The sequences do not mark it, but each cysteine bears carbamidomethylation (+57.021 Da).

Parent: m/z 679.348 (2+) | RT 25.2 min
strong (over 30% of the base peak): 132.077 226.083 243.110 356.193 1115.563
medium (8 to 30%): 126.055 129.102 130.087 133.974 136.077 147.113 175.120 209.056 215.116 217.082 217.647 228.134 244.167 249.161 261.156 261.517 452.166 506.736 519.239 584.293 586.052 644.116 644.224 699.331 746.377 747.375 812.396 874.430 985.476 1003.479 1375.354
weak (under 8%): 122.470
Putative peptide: NQLQQNIEENK, 99%
Mods: none
Calculated monoisotopic mass: 1356.6634 Da
Explained intensity: 52%
Cleavages seen: 7 of 10
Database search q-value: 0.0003
From protein: Neurabin-1 (Ppp1r9a, H3BJD6)
Species: Mus musculus
Neutral mass: 1356.681 Da
Order taken from the database: N1-Q2, N6-I7
Peak assignments: 147.113 -> y1; 261.156 -> y2; 519.239 -> y4; 746.377 -> y6; 874.430 -> y7; 1115.563 -> y9; 243.110 -> b2; 356.193 -> b3; 129.102 -> y1-H2O; 130.087 -> y1-NH3; 226.083 -> b2-NH3; 215.116 -> a2; 228.134 -> int. NI

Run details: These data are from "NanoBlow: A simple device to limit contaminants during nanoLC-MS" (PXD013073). Sample origin: Mus musculus. The study tests a simple gas-curtain device (NanoBlow) that keeps contaminant ions out of the mass spectrometer inlet during nanoLC-MS. A mouse brain tryptic digest was injected repeatedly at two peptide loads to follow contaminant build-up and peptide identifications over many injections. Sample details: material: brain tryptic digest; dose: 100 ng peptide injected. Cleavage enzyme: trypsin. Fragmentation was carried out by HCD, with Q Exactive as the instrument.